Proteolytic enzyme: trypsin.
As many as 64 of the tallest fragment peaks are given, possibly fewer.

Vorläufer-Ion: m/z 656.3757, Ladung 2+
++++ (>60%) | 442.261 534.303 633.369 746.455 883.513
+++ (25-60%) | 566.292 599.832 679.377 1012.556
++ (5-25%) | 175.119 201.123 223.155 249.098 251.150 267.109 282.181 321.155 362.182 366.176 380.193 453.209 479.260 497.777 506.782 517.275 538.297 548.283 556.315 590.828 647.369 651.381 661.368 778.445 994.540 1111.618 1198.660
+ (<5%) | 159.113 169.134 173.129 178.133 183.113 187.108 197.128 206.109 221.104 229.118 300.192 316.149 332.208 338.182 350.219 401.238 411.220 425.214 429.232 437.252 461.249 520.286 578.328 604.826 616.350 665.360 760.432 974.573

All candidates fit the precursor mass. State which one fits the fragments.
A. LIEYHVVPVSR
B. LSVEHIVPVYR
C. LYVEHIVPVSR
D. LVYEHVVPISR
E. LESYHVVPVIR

Answer: B

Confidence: firm
Explained peaks: 633.369 y(5), 746.455 y(6), 534.303 y(4), 883.513 y(7), 442.261 y(7)^2+, 566.292 b(5), 1012.556 y(8), 599.832 y(10)^2+, 679.377 b(6), 538.297 a(5), 647.369 prec-H2O^2+, 556.315 y(9)^2+, 778.445 b(7), 506.782 y(8)^2+, 282.181 b(3)-H2O, 201.123 b(2), 175.119 y(1), 267.109 internal EH, 1111.618 y(9), 380.193 internal EHI, 251.150 internal HI, 517.275 y(4)-NH3, 497.777 y(8)-H2O^2+, 651.381 a(6), 249.098 internal EH-H2O, 223.155 internal HI-CO, 321.155 y(2)-NH3, 366.176 internal VEH, 453.209 internal SVEH, 479.260 internal VEHI, 661.368 b(6)-H2O, 548.283 b(5)-H2O, 1198.660 y(10), 590.828 y(10)-H2O^2+, 362.182 internal EHI-H2O, 994.540 y(8)-H2O, 173.129 a(2), 429.232 b(4), 316.149 internal SVE, 350.219 internal HIV, 187.108 internal SV, 229.118 internal VE, 338.182 y(2), 159.113 internal SV-CO, 300.192 b(3), 401.238 a(4), 197.128 internal VP, 974.573 b(9), 760.432 b(7)-H2O, 616.350 y(5)-NH3, 437.252 y(3), 411.220 b(4)-H2O, 169.134 internal VP-CO, 183.113 b(2)-H2O